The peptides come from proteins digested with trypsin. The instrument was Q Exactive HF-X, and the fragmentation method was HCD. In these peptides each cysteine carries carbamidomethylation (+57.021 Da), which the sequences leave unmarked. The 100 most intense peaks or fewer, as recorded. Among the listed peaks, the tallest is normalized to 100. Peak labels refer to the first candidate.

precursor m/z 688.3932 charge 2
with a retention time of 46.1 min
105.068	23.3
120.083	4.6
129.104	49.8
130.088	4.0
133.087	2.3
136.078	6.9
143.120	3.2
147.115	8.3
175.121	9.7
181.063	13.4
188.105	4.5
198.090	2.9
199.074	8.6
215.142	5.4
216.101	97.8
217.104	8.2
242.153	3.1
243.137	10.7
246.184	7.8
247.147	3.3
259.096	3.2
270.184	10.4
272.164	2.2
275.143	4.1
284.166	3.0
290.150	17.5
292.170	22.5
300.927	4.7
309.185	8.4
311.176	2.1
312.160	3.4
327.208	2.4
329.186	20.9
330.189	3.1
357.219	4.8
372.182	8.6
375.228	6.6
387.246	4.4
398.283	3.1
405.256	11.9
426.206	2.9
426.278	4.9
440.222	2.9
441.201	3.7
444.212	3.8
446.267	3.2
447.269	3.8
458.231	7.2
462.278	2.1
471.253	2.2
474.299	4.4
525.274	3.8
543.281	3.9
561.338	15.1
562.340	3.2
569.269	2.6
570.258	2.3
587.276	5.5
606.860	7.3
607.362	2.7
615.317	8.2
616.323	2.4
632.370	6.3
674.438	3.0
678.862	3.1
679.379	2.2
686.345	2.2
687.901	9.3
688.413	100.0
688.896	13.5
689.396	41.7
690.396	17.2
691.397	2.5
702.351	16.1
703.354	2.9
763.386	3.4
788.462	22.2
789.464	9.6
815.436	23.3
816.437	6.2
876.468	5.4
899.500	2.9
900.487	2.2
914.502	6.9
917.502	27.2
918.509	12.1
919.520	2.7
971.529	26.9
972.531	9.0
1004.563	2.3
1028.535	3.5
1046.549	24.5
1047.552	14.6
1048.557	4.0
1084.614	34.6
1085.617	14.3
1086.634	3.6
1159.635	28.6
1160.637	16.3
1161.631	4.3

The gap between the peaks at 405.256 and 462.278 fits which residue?
Gap of 57.022 observed, consistent with residue mass 57.021 for glycine (G).

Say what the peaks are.
136.078: immonium Y
175.121: y1
270.184: LGV internal
275.143: b2-NH3
290.150: y2
292.170: b2
357.219: GVLS internal
387.246: b3-H2O
398.283: KLGV internal
405.256: b3
441.201: PIDD internal
462.278: b4
606.860: y11++
607.362: y11++ 13C
615.317: y5
616.323: y5 13C
674.438: b6
702.351: y6
703.354: y6 13C
815.436: y7
816.437: y7 13C
914.502: y8
971.529: y9
972.531: y9 13C
1084.614: y10
1085.617: y10 13C
1086.634: b10

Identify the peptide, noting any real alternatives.
YKLGVLSPIDDR [0.99]

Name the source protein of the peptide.
Isoleucine--tRNA ligase (ileS, A0AAW8R899, Carnobacterium divergens), residues 339 to 350.

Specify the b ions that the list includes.
b2, b3, b4, b6 and b10.

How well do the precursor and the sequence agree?
The theoretical value, m/z 688.3826, yields a relative error of +15.3 ppm.

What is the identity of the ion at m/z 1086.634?
Ion: b10. m/z: 1086.634. Corresponds to the first 10 residues (YKLGVLSPID), charge 1+.